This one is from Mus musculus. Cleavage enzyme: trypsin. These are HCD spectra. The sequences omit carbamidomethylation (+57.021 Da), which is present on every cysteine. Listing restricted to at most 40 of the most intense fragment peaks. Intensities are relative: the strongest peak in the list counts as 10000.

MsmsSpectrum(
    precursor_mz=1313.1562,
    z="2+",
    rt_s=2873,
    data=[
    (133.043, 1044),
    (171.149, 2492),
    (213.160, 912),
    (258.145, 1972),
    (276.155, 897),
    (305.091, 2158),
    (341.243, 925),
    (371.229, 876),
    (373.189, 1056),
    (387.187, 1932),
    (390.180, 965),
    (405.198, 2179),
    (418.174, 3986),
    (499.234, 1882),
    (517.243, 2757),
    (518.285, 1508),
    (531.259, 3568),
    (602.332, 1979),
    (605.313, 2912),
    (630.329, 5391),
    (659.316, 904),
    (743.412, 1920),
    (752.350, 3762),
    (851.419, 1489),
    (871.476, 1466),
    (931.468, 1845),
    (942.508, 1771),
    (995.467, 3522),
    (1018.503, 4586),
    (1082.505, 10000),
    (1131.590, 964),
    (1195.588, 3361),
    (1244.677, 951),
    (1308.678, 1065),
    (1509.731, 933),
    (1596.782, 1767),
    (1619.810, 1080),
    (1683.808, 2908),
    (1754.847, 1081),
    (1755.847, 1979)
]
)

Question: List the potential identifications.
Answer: {"IVCSGLLQASSSNLISGSVM[Oxidation]SIEEK": "confident, 99%"}

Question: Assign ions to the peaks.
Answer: 1082.505: y10, 630.329: b6, 1018.503: y10-CH4SO, 418.174: internal CSGL, 752.350: y6, 995.467: y9, 1195.588: y11, 605.313: y5, 1683.808: y16, 517.243: b5, 405.198: y3, 305.091: internal CSG, 602.332: a6, 1755.847: y17 13C, 258.145: y2-H2O, 387.187: y3-H2O, 743.412: b7, 499.234: b5-H2O, 931.468: y9-CH4SO, 942.508: b9, 1596.782: y15, 518.285: y4, 851.419: y7, 871.476: b8, 1754.847: y17, 1619.810: y16-CH4SO, 1308.678: y12, 373.189: b3, 133.043: imm. C(cam), 1131.590: y11-CH4SO, 1244.677: y12-CH4SO, 213.160: b2, 276.155: y2, 371.229: internal SGLL

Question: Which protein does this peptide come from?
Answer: Prenylcysteine oxidase 1 (Pcyox1, Q9CQF9), residues 256 to 280.

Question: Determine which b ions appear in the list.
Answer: b2, b3, b5, b6, b7, b8 and b9.

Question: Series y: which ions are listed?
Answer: y2, y3, y4, y5, y6, y7, y9, y10, y11, y12, y15, y16 and y17.